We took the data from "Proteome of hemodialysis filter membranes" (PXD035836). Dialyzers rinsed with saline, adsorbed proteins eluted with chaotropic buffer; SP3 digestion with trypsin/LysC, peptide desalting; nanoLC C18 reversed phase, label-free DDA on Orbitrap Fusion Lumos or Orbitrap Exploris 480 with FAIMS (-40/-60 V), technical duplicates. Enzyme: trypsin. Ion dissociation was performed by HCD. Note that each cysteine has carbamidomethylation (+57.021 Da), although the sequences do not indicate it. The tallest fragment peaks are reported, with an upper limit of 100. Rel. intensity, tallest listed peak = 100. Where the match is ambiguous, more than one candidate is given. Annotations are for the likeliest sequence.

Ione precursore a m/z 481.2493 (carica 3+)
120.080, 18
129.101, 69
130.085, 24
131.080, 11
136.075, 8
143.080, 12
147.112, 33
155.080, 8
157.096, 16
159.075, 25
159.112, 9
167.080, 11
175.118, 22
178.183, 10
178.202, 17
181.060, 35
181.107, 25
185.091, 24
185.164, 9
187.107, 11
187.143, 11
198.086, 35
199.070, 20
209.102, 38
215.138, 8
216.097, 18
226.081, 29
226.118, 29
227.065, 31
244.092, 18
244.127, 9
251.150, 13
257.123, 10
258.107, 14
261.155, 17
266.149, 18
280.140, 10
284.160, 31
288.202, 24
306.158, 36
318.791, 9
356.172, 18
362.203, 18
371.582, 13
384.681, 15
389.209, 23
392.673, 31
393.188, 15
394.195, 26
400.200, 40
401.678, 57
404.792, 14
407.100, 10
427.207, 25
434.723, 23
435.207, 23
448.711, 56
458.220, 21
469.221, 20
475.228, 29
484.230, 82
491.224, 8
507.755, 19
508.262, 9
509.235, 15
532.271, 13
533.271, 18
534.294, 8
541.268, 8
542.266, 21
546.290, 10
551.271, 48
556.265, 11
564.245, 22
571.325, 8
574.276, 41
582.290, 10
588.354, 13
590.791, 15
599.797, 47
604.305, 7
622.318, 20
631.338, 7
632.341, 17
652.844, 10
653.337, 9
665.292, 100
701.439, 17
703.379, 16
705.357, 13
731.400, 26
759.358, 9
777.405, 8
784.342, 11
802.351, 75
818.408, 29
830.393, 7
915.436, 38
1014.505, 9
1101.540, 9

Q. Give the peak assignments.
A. {"y1": 147.112, "y2": 261.155, "y2++": 131.080, "y3": 362.203, "y7": 731.400, "y12++": 652.844, "b2": 209.102, "b3": 280.140, "b4": 427.207, "b5": 574.276, "b6++": 356.172, "b7++": 384.681, "b8++": 448.711, "b9++": 484.230, "y1-H2O": 129.101, "y1-NH3": 130.085, "y2-NH3": 244.127, "b5-H2O": 556.265, "b9-H2O++": 475.228, "b11-H2O++": 582.290, "a2": 181.107, "GQA internal": 257.123, "imm. F": 120.080}

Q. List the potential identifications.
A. HAAFFHGQALTNK
Match confidence: secure

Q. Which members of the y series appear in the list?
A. y1, y2, y3, y7 and y12.

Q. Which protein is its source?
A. Ceruloplasmin (CP, P00450), residues 295 to 307.